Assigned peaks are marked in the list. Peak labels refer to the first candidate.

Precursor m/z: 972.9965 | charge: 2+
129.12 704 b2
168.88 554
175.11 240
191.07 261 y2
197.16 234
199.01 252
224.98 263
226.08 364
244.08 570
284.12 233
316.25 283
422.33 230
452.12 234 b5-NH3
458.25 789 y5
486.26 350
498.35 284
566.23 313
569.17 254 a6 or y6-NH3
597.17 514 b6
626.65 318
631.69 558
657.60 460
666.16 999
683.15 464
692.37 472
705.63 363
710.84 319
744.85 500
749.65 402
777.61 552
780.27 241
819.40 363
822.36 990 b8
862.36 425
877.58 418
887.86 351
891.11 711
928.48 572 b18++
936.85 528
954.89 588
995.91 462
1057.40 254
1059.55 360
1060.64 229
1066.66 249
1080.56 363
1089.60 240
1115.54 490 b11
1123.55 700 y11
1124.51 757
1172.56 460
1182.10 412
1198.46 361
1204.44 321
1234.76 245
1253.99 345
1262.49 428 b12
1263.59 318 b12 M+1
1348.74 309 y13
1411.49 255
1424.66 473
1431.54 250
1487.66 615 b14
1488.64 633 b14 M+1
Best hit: GAKPDQPQPPVM[+15.9949]PQPVATA [90%]
Mods: oxidation on M12 | Elemental formula: C85H137N23O27S | Backbone bonds with an ion: 8 of 18 | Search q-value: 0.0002 | Observed mass: 1943.978 Da

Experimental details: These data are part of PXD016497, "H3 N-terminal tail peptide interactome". The sample was prepared from Xenopus laevis. Recorded for this sample: material: egg extract; extract: biotinylated H3.3 N-terminal tail peptide pull-down, streptavidin beads. The proteins had been digested by trypsin. Recorded with HCD fragmentation (instrument: Orbitrap Fusion). Fragment tolerance: 0.5 m/z.